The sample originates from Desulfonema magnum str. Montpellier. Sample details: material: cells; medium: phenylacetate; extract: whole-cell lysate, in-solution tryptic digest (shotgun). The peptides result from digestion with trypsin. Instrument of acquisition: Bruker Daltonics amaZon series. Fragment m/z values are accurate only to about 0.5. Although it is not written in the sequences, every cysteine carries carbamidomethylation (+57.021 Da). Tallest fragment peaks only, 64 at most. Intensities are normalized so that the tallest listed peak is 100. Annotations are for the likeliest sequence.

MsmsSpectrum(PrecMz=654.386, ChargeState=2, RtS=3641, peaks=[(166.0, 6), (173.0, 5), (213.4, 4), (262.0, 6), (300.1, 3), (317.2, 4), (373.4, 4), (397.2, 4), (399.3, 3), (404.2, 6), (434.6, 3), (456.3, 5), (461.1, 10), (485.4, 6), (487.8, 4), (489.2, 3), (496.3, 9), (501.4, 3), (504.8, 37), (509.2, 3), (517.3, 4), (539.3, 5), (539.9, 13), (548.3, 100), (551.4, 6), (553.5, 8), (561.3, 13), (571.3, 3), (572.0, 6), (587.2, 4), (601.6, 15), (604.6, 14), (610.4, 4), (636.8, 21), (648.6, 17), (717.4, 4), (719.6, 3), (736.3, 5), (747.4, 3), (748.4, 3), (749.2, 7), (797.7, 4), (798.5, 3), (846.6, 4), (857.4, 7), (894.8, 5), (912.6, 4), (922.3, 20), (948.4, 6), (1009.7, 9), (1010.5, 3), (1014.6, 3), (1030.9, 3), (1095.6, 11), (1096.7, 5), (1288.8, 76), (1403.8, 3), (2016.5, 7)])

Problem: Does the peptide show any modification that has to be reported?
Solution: No, there is none to report.

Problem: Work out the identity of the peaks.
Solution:
- y2, 262.0
- b3, 300.1
- b4, 397.2
- y7 2+, 399.3
- y8 2+, 456.3
- y9 2+, 504.8
- y10-H2O 2+, 539.3
- y10 2+, 548.3
- y5, 561.3
- y11 2+, 604.6
- b6, 648.6
- b7, 747.4
- b8, 846.6
- y10, 1095.6
- y10 isotope, 1096.7

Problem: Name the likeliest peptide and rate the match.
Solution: VISPNHVVSLSR, 99%

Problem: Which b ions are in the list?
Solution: b3, b4, b6, b7 and b8.

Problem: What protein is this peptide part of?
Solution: 4-hydroxybenzoyl-CoA reductase, beta subunit (hcrB, A0A975BX01), residues 45 to 56.

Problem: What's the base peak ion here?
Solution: m/z 548.3: y10 2+, the last 10 residues (SPNHVVSLSR), charge 2+.

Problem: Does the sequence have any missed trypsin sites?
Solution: Missed sites: 0.